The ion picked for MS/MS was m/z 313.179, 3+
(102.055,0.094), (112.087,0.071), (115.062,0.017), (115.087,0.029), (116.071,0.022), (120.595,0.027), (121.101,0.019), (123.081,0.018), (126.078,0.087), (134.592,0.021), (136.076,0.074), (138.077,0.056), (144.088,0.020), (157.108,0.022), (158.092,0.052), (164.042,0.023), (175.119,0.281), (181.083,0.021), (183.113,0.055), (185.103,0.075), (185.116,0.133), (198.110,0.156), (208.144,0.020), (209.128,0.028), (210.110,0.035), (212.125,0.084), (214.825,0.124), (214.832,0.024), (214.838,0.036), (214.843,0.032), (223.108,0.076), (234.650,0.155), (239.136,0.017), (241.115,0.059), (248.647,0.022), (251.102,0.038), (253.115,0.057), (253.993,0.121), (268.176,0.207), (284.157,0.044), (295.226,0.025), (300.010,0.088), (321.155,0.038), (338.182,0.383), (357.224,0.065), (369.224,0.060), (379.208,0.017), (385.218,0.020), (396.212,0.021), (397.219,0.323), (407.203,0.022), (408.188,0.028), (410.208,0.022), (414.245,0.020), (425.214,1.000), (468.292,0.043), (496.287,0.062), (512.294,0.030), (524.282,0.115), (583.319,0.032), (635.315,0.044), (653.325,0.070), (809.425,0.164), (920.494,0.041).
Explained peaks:
175.119 y1 +R
338.182 y2 +Y
425.214 y3 +S
524.282 y4 +V
653.325 y5 +E
809.425 y6 +R
414.245 b3 +KRE
157.108 y1-H2O
158.092 y1-NH3
321.155 y2-NH3
407.203 y3-H2O
408.188 y3-NH3
635.315 y5-H2O
396.212 y6-H2O(2+)
268.176 b2-NH3
134.592 b2-NH3(2+)
397.219 b3-NH3
496.287 b4-NH3
248.647 b4-NH3(2+)
583.319 b5-NH3
223.108 SY-CO internal
251.102 SY internal
385.218 REV internal
102.055 immonium E
112.087 immonium R-NH3
136.076 immonium Y
Possible sequences: {"KREVSYR": "almost certain"}
Calculated monoisotopic mass: 936.5141 Da
Share of listed intensity explained: 62%
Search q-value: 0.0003
Organism: Synechocystis sp.
Residues the ladder does not order: none

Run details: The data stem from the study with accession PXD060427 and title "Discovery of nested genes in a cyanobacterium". This sample is of Synechocystis sp. PCC 6803 origin. Experimental condition: strain: PCC 6803 wild type; material: cells; genotype: wild type carrying rhamnose-inducible FLAG-tagged protein plasmid; medium: CD medium, high-density cultivation; time: 24 h after rhamnose induction; extract: anti-FLAG co-immunoprecipitation eluate. Digestion was done with trypsin. For these measurements the instrument was Q Exactive HF. Note that fragments of known charge are reported as if singly charged.